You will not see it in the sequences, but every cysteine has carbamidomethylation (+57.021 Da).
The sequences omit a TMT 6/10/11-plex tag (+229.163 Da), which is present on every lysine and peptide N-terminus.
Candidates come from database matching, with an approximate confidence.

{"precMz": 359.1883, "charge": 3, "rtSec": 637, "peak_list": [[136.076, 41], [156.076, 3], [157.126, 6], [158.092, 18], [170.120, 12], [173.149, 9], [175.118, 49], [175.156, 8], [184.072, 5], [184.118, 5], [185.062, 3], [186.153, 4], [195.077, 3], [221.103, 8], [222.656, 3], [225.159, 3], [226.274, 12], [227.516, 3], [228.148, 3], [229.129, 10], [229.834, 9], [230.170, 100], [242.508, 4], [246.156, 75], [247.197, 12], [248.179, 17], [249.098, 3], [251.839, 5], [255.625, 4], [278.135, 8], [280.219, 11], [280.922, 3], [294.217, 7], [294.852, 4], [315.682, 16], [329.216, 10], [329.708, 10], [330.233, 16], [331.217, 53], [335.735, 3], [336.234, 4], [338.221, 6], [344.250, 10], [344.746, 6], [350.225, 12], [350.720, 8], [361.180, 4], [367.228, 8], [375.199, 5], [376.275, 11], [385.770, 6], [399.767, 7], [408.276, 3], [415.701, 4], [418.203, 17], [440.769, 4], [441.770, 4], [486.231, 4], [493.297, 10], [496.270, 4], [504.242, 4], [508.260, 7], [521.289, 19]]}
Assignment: QYHGDAR
Assignment confidence: 0.95
Competing matches: none
Calculated mass: 1074.5409 Da | From protein: Decapping and exoribonuclease protein (DXO, O77932) | Species: Homo sapiens
Assigned peaks: 175.118 = y(1); 246.156 = y(2); 361.180 = y(3); 418.203 = y(4); 278.135 = y(5)++; 521.289 = b(2); 415.701 = b(5)++; 158.092 = y(1)-NH3; 229.129 = y(2)-NH3; 330.233 = a(1); 493.297 = a(2); 136.076 = Y immonium; 230.170 = intact tag

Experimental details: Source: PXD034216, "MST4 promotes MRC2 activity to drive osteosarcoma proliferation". The biological source of the sample is Homo sapiens. Experimental condition: strain: SaOS-2; material: osteosarcoma cells; tmt mix: MST4 overexpression and empty vector control, three replicates each. Proteins were digested with trypsin. MS instrument: Orbitrap Fusion | fragmentation: HCD.